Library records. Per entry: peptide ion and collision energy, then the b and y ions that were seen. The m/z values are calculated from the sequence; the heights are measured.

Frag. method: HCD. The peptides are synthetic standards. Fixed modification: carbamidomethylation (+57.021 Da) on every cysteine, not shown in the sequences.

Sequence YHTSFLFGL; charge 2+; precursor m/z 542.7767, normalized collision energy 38
<pre>
m/z: 132.102 rel: 89 assignment: y1
m/z: 189.123 rel: 100 assignment: y2
m/z: 301.130 rel: 89 assignment: b2
m/z: 336.192 rel: 8 assignment: y3
m/z: 375.184 rel: 4 assignment: b6++
m/z: 402.177 rel: 29 assignment: b3
m/z: 489.209 rel: 10 assignment: b4
m/z: 636.278 rel: 33 assignment: b5
m/z: 749.362 rel: 30 assignment: b6
</pre>

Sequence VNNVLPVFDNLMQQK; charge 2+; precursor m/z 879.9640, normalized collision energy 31
<pre>
m/z: 147.113 rel: 2 assignment: y1
m/z: 214.119 rel: 25 assignment: b2
m/z: 275.171 rel: 1 assignment: y2
m/z: 328.162 rel: 67 assignment: b3
m/z: 403.230 rel: 4 assignment: y3
m/z: 427.230 rel: 29 assignment: b4
m/z: 534.270 rel: 8 assignment: y4
m/z: 540.314 rel: 11 assignment: b5
m/z: 610.311 rel: 6 assignment: y10++
m/z: 647.354 rel: 4 assignment: y5
m/z: 666.853 rel: 2 assignment: y11++
m/z: 761.397 rel: 8 assignment: y6
m/z: 876.424 rel: 5 assignment: y7
m/z: 1023.493 rel: 11 assignment: y8
m/z: 1122.561 rel: 2 assignment: y9
m/z: 1219.614 rel: 100 assignment: y10
m/z: 1332.698 rel: 24 assignment: y11
m/z: 1431.766 rel: 3 assignment: y12
m/z: 1545.809 rel: 1 assignment: y13
</pre>

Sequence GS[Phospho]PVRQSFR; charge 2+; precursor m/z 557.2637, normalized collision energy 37
<pre>
m/z: 175.119 rel: 92 assignment: y1
m/z: 322.187 rel: 11 assignment: y2
m/z: 347.193 rel: 8 assignment: y5++
m/z: 396.727 rel: 4 assignment: y6++
m/z: 409.219 rel: 18 assignment: y3
m/z: 445.254 rel: 100 assignment: y7++
m/z: 537.278 rel: 44 assignment: y4
</pre>

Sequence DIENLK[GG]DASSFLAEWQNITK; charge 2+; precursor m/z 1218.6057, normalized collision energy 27
<pre>
m/z: 229.118 rel: 8 assignment: b2
m/z: 248.160 rel: 33 assignment: y2
m/z: 472.204 rel: 38 assignment: b4
m/z: 475.287 rel: 33 assignment: y4
m/z: 585.288 rel: 55 assignment: b5
m/z: 603.346 rel: 26 assignment: y5
m/z: 789.425 rel: 61 assignment: y6
m/z: 827.426 rel: 39 assignment: b6
m/z: 918.468 rel: 49 assignment: y7
m/z: 926.465 rel: 31 assignment: y15++
m/z: 942.453 rel: 22 assignment: b7
m/z: 983.007 rel: 44 assignment: y16++
m/z: 989.505 rel: 70 assignment: y8
m/z: 1013.490 rel: 24 assignment: b8
m/z: 1040.029 rel: 40 assignment: y17++
m/z: 1100.522 rel: 12 assignment: b9
m/z: 1102.589 rel: 44 assignment: y9
m/z: 1104.550 rel: 34 assignment: y18++
m/z: 1187.554 rel: 14 assignment: b10
m/z: 1249.658 rel: 35 assignment: y10
m/z: 1336.690 rel: 48 assignment: y11
m/z: 1423.722 rel: 52 assignment: y12
m/z: 1447.706 rel: 28 assignment: b12
m/z: 1494.759 rel: 35 assignment: y13
m/z: 1518.743 rel: 15 assignment: b13
m/z: 1609.786 rel: 100 assignment: y14
m/z: 1647.786 rel: 16 assignment: b14
m/z: 1851.924 rel: 40 assignment: y15
</pre>

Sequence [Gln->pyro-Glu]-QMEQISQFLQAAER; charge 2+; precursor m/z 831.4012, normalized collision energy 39
<pre>
m/z: 175.119 rel: 33 assignment: y1
m/z: 243.080 rel: 25 assignment: b2
m/z: 304.162 rel: 11 assignment: y2
m/z: 372.122 rel: 42 assignment: b3
m/z: 375.199 rel: 12 assignment: y3
m/z: 446.236 rel: 23 assignment: y4
m/z: 500.181 rel: 28 assignment: b4
m/z: 574.294 rel: 23 assignment: y5
m/z: 613.265 rel: 11 assignment: b5
m/z: 687.378 rel: 25 assignment: y6
m/z: 700.297 rel: 5 assignment: b6
m/z: 834.447 rel: 34 assignment: y7
m/z: 962.505 rel: 19 assignment: y8
m/z: 1049.537 rel: 100 assignment: y9
m/z: 1162.621 rel: 18 assignment: y10
</pre>

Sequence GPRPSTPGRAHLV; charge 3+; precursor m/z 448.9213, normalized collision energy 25
<pre>
m/z: 118.086 rel: 3 assignment: y1
m/z: 231.170 rel: 8 assignment: y2
m/z: 298.661 rel: 2 assignment: b6++
m/z: 375.224 rel: 9 assignment: y7++
m/z: 453.749 rel: 1 assignment: b9++
m/z: 489.267 rel: 2 assignment: b10++
m/z: 495.267 rel: 2 assignment: b5
m/z: 557.797 rel: 100 assignment: b11++
m/z: 596.315 rel: 5 assignment: b6
m/z: 614.339 rel: 13 assignment: b12++
m/z: 652.389 rel: 1 assignment: y6
m/z: 749.442 rel: 5 assignment: y7
</pre>

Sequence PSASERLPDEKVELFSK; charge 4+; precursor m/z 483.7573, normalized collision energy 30
<pre>
m/z: 147.113 rel: 21 assignment: y1
m/z: 185.092 rel: 16 assignment: b2
m/z: 234.145 rel: 28 assignment: y2
m/z: 256.129 rel: 4 assignment: b3
m/z: 314.656 rel: 5 assignment: b6++
m/z: 343.161 rel: 2 assignment: b4
m/z: 361.708 rel: 5 assignment: y6++
m/z: 371.198 rel: 8 assignment: b7++
m/z: 381.213 rel: 21 assignment: y3
m/z: 397.880 rel: 2 assignment: y10+++
m/z: 404.207 rel: 2 assignment: b11+++
m/z: 419.725 rel: 2 assignment: b8++
m/z: 425.755 rel: 11 assignment: y7++
m/z: 437.230 rel: 10 assignment: b12+++
m/z: 477.238 rel: 62 assignment: b9++
m/z: 480.244 rel: 4 assignment: b13+++
m/z: 487.608 rel: 1 assignment: y12+++
m/z: 490.277 rel: 42 assignment: y8++
m/z: 494.297 rel: 25 assignment: y4
m/z: 517.939 rel: 3 assignment: b14+++
m/z: 530.623 rel: 1 assignment: y13+++
m/z: 541.759 rel: 17 assignment: b10++
m/z: 547.790 rel: 1 assignment: y9++
m/z: 559.633 rel: 8 assignment: y14+++
m/z: 566.961 rel: 2 assignment: b15+++
m/z: 583.312 rel: 41 assignment: y15+++
m/z: 595.972 rel: 2 assignment: b16+++
m/z: 596.316 rel: 10 assignment: y10++
m/z: 605.807 rel: 15 assignment: b11++
m/z: 612.323 rel: 100 assignment: y16+++
m/z: 623.340 rel: 46 assignment: y5
m/z: 628.305 rel: 4 assignment: b6
m/z: 655.341 rel: 4 assignment: b12++
m/z: 719.862 rel: 4 assignment: b13++
m/z: 722.408 rel: 44 assignment: y6
m/z: 730.909 rel: 2 assignment: y12++
m/z: 741.389 rel: 8 assignment: b7
m/z: 795.430 rel: 3 assignment: y13++
m/z: 838.946 rel: 24 assignment: y14++
m/z: 850.503 rel: 3 assignment: y7
m/z: 874.465 rel: 2 assignment: y15++
m/z: 953.469 rel: 3 assignment: b9
m/z: 979.546 rel: 1 assignment: y8
m/z: 1082.511 rel: 4 assignment: b10
</pre>

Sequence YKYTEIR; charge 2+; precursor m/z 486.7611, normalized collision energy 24
<pre>
m/z: 175.119 rel: 3 assignment: y1
m/z: 288.203 rel: 16 assignment: y2
m/z: 292.166 rel: 41 assignment: b2
m/z: 405.229 rel: 30 assignment: y6++
m/z: 417.246 rel: 3 assignment: y3
m/z: 455.229 rel: 8 assignment: b3
m/z: 518.293 rel: 21 assignment: y4
m/z: 681.357 rel: 100 assignment: y5
m/z: 685.319 rel: 3 assignment: b5
m/z: 809.452 rel: 3 assignment: y6
</pre>

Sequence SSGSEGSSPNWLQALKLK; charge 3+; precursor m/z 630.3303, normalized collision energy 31
<pre>
m/z: 147.113 rel: 32 assignment: y1
m/z: 175.071 rel: 57 assignment: b2
m/z: 232.093 rel: 14 assignment: b3
m/z: 260.197 rel: 28 assignment: y2
m/z: 319.125 rel: 5 assignment: b4
m/z: 388.292 rel: 31 assignment: y3
m/z: 448.167 rel: 5 assignment: b5
m/z: 500.321 rel: 4 assignment: y8++
m/z: 501.376 rel: 16 assignment: y4
m/z: 572.413 rel: 31 assignment: y5
m/z: 605.869 rel: 82 assignment: y10++
m/z: 649.385 rel: 34 assignment: y11++
m/z: 692.901 rel: 19 assignment: y12++
m/z: 700.472 rel: 57 assignment: y6
m/z: 721.412 rel: 100 assignment: y13++
m/z: 785.933 rel: 44 assignment: y14++
m/z: 813.556 rel: 47 assignment: y7
m/z: 815.397 rel: 4 assignment: b16++
m/z: 829.449 rel: 26 assignment: y15++
m/z: 857.960 rel: 52 assignment: y16++
m/z: 901.476 rel: 6 assignment: y17++
m/z: 999.635 rel: 18 assignment: y8
m/z: 1113.678 rel: 5 assignment: y9
m/z: 1210.731 rel: 40 assignment: y10
</pre>

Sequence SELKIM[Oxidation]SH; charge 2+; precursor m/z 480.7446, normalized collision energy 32
<pre>
m/z: 156.077 rel: 58 assignment: y1
m/z: 217.082 rel: 100 assignment: b2
m/z: 243.109 rel: 38 assignment: y2
m/z: 316.165 rel: 22 assignment: y5++
m/z: 330.166 rel: 10 assignment: b3
m/z: 372.707 rel: 47 assignment: y6++
m/z: 390.144 rel: 23 assignment: y3
m/z: 437.229 rel: 5 assignment: y7++
m/z: 458.261 rel: 10 assignment: b4
m/z: 503.228 rel: 63 assignment: y4
m/z: 571.345 rel: 13 assignment: b5
m/z: 631.323 rel: 50 assignment: y5
m/z: 718.380 rel: 7 assignment: b6
m/z: 744.407 rel: 40 assignment: y6
m/z: 805.412 rel: 7 assignment: b7
</pre>

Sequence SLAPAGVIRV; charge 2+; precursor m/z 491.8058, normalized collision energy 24
<pre>
m/z: 201.123 rel: 30 assignment: b2
m/z: 272.160 rel: 20 assignment: b3
m/z: 356.229 rel: 100 assignment: y7++
m/z: 387.271 rel: 2 assignment: y3
m/z: 391.748 rel: 39 assignment: y8++
m/z: 543.361 rel: 8 assignment: y5
m/z: 614.398 rel: 6 assignment: y6
m/z: 711.451 rel: 58 assignment: y7
m/z: 782.488 rel: 21 assignment: y8
</pre>

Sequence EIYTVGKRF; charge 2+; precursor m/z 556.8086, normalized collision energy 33
<pre>
m/z: 166.086 rel: 6 assignment: y1
m/z: 243.134 rel: 25 assignment: b2
m/z: 303.690 rel: 4 assignment: y5++
m/z: 322.187 rel: 5 assignment: y2
m/z: 354.214 rel: 13 assignment: y6++
m/z: 406.197 rel: 5 assignment: b3
m/z: 435.745 rel: 34 assignment: y7++
m/z: 450.282 rel: 5 assignment: y3
m/z: 474.269 rel: 10 assignment: b8++
m/z: 492.287 rel: 6 assignment: y8++
m/z: 507.304 rel: 63 assignment: y4
m/z: 606.372 rel: 49 assignment: y5
m/z: 707.420 rel: 75 assignment: y6
m/z: 870.483 rel: 100 assignment: y7
</pre>